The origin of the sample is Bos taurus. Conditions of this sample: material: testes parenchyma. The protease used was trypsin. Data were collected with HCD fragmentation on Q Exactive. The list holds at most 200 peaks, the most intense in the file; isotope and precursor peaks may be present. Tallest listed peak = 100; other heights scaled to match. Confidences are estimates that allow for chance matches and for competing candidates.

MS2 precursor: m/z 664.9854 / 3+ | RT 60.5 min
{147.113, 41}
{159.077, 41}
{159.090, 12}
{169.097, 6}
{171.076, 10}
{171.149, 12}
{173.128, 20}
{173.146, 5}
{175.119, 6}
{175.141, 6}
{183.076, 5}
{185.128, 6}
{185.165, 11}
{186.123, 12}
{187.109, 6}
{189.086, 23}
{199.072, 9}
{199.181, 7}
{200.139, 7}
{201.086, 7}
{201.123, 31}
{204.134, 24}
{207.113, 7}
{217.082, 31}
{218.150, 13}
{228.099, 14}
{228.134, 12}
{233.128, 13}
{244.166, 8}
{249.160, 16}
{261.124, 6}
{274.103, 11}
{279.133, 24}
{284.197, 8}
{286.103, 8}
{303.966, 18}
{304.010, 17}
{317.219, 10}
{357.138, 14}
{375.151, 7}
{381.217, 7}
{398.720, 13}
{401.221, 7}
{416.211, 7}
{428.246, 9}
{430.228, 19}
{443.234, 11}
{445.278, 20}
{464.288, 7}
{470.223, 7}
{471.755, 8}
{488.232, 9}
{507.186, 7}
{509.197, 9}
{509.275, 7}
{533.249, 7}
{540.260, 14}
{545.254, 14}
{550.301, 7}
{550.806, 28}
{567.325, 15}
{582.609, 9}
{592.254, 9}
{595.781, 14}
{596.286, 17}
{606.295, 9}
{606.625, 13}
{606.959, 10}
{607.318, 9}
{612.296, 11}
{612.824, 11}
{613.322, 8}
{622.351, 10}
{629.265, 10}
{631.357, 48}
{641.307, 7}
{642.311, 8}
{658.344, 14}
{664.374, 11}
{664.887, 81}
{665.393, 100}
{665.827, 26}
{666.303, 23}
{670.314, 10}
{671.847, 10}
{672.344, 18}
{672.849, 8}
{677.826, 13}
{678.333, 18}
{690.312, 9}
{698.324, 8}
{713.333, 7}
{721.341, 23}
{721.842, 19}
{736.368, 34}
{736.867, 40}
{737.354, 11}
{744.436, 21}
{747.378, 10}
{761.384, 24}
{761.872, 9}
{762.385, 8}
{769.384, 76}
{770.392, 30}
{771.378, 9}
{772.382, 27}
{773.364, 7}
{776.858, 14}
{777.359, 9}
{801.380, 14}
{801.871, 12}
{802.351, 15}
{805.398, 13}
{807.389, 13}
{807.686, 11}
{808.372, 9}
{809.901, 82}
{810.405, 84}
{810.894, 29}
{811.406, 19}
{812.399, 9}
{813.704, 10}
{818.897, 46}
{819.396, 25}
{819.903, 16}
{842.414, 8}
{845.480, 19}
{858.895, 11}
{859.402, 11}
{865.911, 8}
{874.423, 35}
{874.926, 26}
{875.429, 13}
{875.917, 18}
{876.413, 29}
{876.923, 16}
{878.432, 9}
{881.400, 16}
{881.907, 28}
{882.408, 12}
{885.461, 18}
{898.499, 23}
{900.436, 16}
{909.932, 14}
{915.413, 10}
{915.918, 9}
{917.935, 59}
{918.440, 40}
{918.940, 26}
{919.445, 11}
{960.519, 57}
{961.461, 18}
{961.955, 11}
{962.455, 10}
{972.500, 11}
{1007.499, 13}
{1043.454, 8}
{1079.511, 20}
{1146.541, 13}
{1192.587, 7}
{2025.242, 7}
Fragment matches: 147.113 [y1 +K], 218.150 [y2 +A], 550.301 [y9++], 607.318 [y10++ +N], 671.847 [y11++ +E], 736.368 [y12++ +E], 809.901 [y13++ +F], 874.423 [y14++ +E], 917.935 [y15++ +S], 612.296 [y15+++], 961.461 [y16++ +S], 641.307 [y16+++], 159.077 [b2 +AS], 375.151 [b4 +SE], 200.139 [y2-H2O], 201.123 [y2-NH3], 801.380 [y13-NH3++], 865.911 [y14-NH3++], 228.099 [b3-H2O], 357.138 [b4-H2O], 915.413 [b16-NH3++], 736.867 [y12++ isotope], 810.405 [y13++ isotope], 874.926 [y14++ isotope], 875.429 [y14++ 2nd isotope], 915.918 [b16-NH3++ isotope], 918.440 [y15++ isotope], 918.940 [y15++ 2nd isotope], 919.445 [y15++ 3rd isotope], 961.955 [y16++ isotope], 962.455 [y16++ 2nd isotope]
Possible identities:
1) ASSEFEENLHRFQEAAK, probability 98%
Monoisotopic mass: 1991.9337 Da | Share of listed intensity explained: 27% | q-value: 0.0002 | Protein's organism: Bos taurus | Precursor neutral mass: 1991.934 Da | Order taken from the database: L9-A15
Apparently also in the isolation window: VVRPDSDLGERPAEDNQSFQYDHEAFLGK/5 at m/z 664.72, with 204.134 [y2], 317.219 [y3], 464.288 [y4], 567.325 [b5], 769.384 [b7], 1079.511 [y9]